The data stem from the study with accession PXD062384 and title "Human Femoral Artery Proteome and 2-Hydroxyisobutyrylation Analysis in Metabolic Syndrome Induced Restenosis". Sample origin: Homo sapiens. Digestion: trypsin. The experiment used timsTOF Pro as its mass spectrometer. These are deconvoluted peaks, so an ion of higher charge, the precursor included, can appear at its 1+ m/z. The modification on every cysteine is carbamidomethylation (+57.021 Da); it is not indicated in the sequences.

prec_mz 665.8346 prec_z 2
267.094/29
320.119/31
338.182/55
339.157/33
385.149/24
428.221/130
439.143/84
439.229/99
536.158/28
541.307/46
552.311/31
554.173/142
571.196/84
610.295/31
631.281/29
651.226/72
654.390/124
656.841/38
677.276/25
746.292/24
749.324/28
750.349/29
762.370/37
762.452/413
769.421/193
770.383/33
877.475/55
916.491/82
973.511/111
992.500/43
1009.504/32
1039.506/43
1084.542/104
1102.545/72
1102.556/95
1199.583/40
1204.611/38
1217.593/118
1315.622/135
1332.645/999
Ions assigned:
428.221,y4
541.307,y5
654.390,y6
769.421,y7
916.491,y8
973.511,y9
1102.556,y10
1217.593,y11
677.276,b6
1084.542,y10-H2O
1199.583,y11-H2O
656.841,precursor-H2O++
338.182,internal-LHS
Rank 1: IN[+0.9840]EGFDLLHSGK
Estimated confidence: firm, 99%
Mods: deamidation on N2
Formula: C59H91N15O20
Calculated monoisotopic mass: 1329.6565 Da
Explained intensity: 30%
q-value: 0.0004
Observed mass: 1329.655 Da